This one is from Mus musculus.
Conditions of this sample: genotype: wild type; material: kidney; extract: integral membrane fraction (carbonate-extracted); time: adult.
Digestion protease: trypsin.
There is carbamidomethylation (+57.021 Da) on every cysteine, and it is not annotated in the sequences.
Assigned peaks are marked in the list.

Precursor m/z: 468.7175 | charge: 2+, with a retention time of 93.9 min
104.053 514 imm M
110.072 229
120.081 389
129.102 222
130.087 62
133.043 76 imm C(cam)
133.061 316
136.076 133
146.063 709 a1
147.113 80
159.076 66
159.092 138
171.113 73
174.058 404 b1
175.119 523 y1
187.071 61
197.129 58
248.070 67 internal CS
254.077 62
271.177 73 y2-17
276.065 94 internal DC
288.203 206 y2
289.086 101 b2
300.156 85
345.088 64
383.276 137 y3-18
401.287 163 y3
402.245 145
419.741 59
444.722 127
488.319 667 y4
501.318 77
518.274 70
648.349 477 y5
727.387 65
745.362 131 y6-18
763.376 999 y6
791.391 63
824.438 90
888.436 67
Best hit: [Acetyl]-MDCSLLR (99%)
PTMs: acetylation on the N-terminus
Molecular formula: C37H65N11O13S2
Theoretical neutral mass: 935.4205 Da
Precursor mass error: -0.0 ppm
Stretches of unproven order: none